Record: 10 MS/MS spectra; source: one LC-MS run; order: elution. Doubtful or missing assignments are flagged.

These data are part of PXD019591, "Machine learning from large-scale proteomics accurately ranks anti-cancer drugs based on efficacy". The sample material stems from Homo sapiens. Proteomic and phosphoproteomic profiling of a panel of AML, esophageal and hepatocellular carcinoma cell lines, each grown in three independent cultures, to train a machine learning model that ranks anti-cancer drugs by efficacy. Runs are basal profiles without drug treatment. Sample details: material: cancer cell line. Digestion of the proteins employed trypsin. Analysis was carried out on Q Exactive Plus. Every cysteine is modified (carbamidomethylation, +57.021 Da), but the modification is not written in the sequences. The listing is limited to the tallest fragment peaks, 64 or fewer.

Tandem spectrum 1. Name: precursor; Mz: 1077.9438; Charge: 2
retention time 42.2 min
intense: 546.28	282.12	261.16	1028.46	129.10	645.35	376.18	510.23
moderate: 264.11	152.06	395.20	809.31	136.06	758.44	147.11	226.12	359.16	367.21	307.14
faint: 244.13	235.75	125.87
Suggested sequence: SGHLDS[+79.9663]DDDSGSGSLVGIDNK
Probability correct: 70%
Other contenders: SGHLDSDDDS[+79.9663]GSGSLVGIDNK (10%); SGHLDSDDDSGS[+79.9663]GSLVGIDNK (10%); SGHLDSDDDSGSGS[+79.9663]LVGIDNK (5%)
The doubt is over which residue is modified.
Ions assigned for the first candidate:
mz,ion
129.10,y1-18
147.11,y1
244.13,y2-17
261.16,y2
264.11,b3-18
282.12,b3
359.16,y3-17
376.18,y3
395.20,b4
510.23,b5
546.28,y5
645.35,y6
758.44,y7
809.31,b8-98

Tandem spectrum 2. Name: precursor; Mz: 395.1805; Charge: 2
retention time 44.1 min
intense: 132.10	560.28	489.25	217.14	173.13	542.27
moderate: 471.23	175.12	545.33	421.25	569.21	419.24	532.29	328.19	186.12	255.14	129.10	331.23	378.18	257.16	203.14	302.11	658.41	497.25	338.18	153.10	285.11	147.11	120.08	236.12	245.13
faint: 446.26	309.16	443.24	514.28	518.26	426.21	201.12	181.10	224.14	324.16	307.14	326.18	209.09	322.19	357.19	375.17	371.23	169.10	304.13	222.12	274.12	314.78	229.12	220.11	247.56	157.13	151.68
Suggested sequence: KGS[+79.9663]FSAL
Probability correct: 80%
Other contenders: KGSFS[+79.9663]AL (15%)
The doubt is over which residue is modified.
Ions assigned for the first candidate:
mz,ion
120.08,imm. F
132.10,y1
169.10,b2-17
186.12,b2
203.14,y2
255.14,b3-98
285.11,b5-18^2
489.25,b5-98
560.28,b6-98
569.21,b5-18

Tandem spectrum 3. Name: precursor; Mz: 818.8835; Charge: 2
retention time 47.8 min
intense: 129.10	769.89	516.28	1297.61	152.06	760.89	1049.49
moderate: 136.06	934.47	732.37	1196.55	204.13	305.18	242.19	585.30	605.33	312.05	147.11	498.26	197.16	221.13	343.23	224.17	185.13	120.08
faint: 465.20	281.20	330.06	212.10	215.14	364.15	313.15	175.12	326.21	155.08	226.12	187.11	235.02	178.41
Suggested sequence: KLTFDTTFS[+79.9663]PNTGK
Probability correct: 99%
Other contenders: nothing close
Ions assigned:
mz,ion
120.08,imm. F
129.10,y1-18
147.11,y1
187.11,y2-17
204.13,y2
212.10,internal PN
215.14,internal LT
224.17,b2-18
242.19,b2
305.18,y3
313.15,internal PNT
326.21,b3-17
343.23,b3
364.15,internal TFD
465.20,internal TFDT
498.26,y5-18
516.28,y5
585.30,y6-98
605.33,b5
732.37,y7-98
769.89,parent-98^2
934.47,y9-98
1049.49,y10-98
1196.55,y11-98
1297.61,y12-98

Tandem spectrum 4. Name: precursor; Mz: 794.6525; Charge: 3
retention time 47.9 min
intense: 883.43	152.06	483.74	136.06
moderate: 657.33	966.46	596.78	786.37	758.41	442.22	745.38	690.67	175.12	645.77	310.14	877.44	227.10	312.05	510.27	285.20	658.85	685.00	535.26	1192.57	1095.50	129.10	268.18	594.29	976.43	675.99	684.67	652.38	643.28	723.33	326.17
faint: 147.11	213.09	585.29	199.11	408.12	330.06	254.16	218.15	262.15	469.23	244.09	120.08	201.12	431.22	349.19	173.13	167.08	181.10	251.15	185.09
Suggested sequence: KRPTSTSS[+79.9663]S[+79.9663]PET[+79.9663]PEFSTFR
Probability correct: 35%
Other contenders: KRPTS[+79.9663]TSSS[+79.9663]PET[+79.9663]PEFSTFR (15%); KRPTSTS[+79.9663]SS[+79.9663]PET[+79.9663]PEFSTFR (10%); KRPT[+79.9663]STSSS[+79.9663]PET[+79.9663]PEFSTFR (10%)
The doubt is over which residue is modified.
Ions assigned for the first candidate:
mz,ion
120.08,imm. F
175.12,y1
181.10,internal PT-18
199.11,internal PT
227.10,internal PE
254.16,internal RP
268.18,b2-17
285.20,b2
408.12,internal PET[+79.9663]
442.22,y7^2
483.74,y8-98^2
510.27,y4
596.78,y10-98^2
645.77,y10^2
657.33,y5
758.41,b7
786.37,y6
883.43,y7
966.46,y8-98
1095.50,y9-98
1192.57,y10-98

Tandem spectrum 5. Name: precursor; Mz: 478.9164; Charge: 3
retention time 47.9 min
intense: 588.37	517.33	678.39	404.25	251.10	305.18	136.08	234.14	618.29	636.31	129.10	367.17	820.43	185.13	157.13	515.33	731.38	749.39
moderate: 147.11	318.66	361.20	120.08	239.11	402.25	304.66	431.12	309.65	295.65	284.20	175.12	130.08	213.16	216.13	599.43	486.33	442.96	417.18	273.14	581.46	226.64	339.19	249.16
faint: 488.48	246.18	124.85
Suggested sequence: THQLS[+79.9663]SLALVASK
Probability correct: 65%
Other contenders: THQLSS[+79.9663]LALVASK (30%)
The doubt is over which residue is modified.
Ions assigned for the first candidate:
mz,ion
129.10,y1-18
130.08,y1-17
147.11,y1
157.13,internal LA-28
185.13,internal LA
213.16,internal LV
216.13,y2-18
234.14,y2
239.11,b2
284.20,internal ALV
305.18,y3
318.66,b6-98^2
367.17,b3
404.25,y4
517.33,y5
588.37,y6
636.31,b6-98
749.39,b7-98
820.43,b8-98

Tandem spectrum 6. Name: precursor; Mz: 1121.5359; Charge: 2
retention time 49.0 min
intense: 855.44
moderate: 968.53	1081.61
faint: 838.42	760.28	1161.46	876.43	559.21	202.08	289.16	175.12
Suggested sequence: [+43.0058]-NTNDANSCQIIIPQNQVNR
Probability correct: 35%
Other contenders: nothing close
Ions assigned:
mz,ion
175.12,y1
202.08,internal NS
289.16,y2
559.21,b5
760.28,b7
838.42,y7-17
855.44,y7
968.53,y8
1081.61,y9
1161.46,b10

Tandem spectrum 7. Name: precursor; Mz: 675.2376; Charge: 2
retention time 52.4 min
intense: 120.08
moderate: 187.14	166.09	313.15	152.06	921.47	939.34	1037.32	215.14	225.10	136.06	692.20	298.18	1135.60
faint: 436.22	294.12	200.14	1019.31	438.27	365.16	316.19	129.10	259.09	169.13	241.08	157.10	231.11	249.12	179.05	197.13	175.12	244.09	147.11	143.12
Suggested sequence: SHS[+79.9663]ANDSEEFF
Probability correct: 95%
Other contenders: nothing close
Ions assigned:
mz,ion
120.08,imm. F
166.09,y1
225.10,b2
241.08,internal EE-18
259.09,internal EE
294.12,b3-98
313.15,y2
365.16,b4-98
692.20,b6
939.34,b9-98
1019.31,b9-18
1037.32,b9

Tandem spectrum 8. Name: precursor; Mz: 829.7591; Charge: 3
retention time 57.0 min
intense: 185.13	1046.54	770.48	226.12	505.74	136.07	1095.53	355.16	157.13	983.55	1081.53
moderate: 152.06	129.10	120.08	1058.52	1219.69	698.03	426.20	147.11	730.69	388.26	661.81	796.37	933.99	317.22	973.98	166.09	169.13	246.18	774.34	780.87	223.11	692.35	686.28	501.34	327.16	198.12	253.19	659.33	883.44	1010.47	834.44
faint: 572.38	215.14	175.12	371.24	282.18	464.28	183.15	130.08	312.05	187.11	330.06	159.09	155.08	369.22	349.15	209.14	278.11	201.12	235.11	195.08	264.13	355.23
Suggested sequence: IAIPQEAYNAVHVSGS[+79.9663]PTALAAVK
Probability correct: 80%
Other contenders: IAIPQEAYNAVHVS[+79.9663]GSPTALAAVK (20%)
The doubt is over which residue is modified.
Ions assigned for the first candidate:
mz,ion
129.10,y1-18
130.08,y1-17
147.11,y1
157.13,a2
185.13,b2
187.11,internal VS
198.12,internal PQ-28
226.12,internal PQ
235.11,internal AY
246.18,y2
278.11,internal YN
282.18,internal AIP
317.22,y3
349.15,internal AYN
355.16,internal PQE
355.23,internal LAAV
388.26,y4
426.20,internal PQEA
501.34,y5
572.38,y6
659.33,y13^2
730.69,y21^3
770.48,y8
933.99,y19-98^2
973.98,y19-18^2
983.55,y11-98
1046.54,y21-98^2
1081.53,y11
1095.53,y21^2
1219.69,y13-98

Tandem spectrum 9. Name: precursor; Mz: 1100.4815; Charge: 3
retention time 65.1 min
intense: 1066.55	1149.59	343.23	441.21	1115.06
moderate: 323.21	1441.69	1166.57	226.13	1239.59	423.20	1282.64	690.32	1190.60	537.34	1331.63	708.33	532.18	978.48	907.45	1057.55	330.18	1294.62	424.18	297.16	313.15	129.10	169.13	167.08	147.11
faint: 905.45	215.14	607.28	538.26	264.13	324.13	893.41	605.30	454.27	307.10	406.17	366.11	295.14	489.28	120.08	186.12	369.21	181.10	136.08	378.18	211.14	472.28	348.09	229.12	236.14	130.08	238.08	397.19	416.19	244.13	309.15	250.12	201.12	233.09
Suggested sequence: GSVS[+79.9663]QPST[+79.9663]PS[+79.9663]PPKPTGIFQTSANSSFEPVK
Probability correct: 60%
Other contenders: GSVS[+79.9663]QPS[+79.9663]TPS[+79.9663]PPKPTGIFQTSANSSFEPVK (30%)
The doubt is over which residue is modified.
Ions assigned for the first candidate:
mz,ion
120.08,imm. F
129.10,y1-18
130.08,y1-17
147.11,y1
244.13,b3
313.15,b4-98
323.21,internal PPK
343.23,y3
348.09,internal PST[+79.9663]-18
366.11,internal PST[+79.9663]
369.21,internal PTGI
441.21,b5-98
454.27,y4-18
472.28,y4
538.26,b6-98
905.45,y17^2
907.45,y8
978.48,y9
1057.55,y20-18^2
1066.55,y20^2
1149.59,y22-98^2
1166.57,y11
1294.62,y12
1441.69,y13

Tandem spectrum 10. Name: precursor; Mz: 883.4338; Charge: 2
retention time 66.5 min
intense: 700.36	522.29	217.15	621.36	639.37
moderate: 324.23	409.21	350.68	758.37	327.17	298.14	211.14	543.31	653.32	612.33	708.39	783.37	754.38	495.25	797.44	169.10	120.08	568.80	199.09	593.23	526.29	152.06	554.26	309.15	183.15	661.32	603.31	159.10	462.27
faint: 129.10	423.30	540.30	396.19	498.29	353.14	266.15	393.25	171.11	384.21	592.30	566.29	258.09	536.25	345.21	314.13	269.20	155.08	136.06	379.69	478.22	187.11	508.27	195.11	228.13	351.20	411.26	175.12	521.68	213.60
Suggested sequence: VSEPLLSATSAS[+79.9663]PTQVV
Probability correct: 85%
Other contenders: VSEPLLSATS[+79.9663]ASPTQVV (5%)
The doubt is over which residue is modified.
Ions assigned for the first candidate:
mz,ion
169.10,b2-18
187.11,b2
217.15,y2
298.14,b3-18
314.13,internal SEP
324.23,internal PLL
345.21,y3
498.29,a5
508.27,b5-18
526.29,b5
543.31,y5
612.33,y6-98
621.36,b6-18
639.37,b6
708.39,b7-18
797.44,b8